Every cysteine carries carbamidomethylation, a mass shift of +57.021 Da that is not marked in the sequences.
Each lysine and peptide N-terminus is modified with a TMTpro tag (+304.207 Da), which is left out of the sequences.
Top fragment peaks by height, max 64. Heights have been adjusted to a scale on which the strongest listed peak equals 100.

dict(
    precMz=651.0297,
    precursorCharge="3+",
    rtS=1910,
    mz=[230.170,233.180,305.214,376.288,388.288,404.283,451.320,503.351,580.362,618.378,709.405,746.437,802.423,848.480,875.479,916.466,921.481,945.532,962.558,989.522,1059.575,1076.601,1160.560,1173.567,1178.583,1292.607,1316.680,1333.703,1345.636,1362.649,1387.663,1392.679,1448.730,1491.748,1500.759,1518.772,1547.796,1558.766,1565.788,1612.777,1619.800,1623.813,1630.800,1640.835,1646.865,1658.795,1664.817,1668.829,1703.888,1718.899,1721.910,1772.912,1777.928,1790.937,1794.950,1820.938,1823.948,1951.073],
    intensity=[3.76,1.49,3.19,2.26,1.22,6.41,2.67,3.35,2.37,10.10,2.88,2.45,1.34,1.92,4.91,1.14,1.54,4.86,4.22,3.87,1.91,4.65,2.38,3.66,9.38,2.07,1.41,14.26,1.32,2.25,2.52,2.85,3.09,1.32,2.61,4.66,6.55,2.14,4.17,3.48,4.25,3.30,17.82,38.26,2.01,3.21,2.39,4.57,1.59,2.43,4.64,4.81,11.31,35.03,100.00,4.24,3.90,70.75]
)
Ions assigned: 305.214 = cleaved tag; 376.288 = a1; 404.283 = b1; 451.320 = y1; 503.351 = b2; 580.362 = y2; 618.378 = b3; 709.405 = y3; 746.437 = b4; 848.480 = y4-17; 875.479 = b5; 945.532 = y5-17; 962.558 = y5; 989.522 = b6; 1059.575 = y6-17; 1076.601 = y6; 1316.680 = y8-17; 1333.703 = y8; 1448.730 = y9; 1500.759 = b10; 1547.796 = y10; 1951.073 = precursor
What it could be:
#1 VVDQENPREEK [99%]
Mods: only the fixed ones | Backbone bonds with an ion: 9 of 10 | Order taken from the database: P7-R8

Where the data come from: Organism(s): Rattus norvegicus. Recorded for this sample: material: hippocampus; time: young adult (8 weeks old at start); tmt mix: ethanol gavage and water gavage rats; fraction: 16. Enzyme: trypsin. Note that the instrument was Q Exactive HF.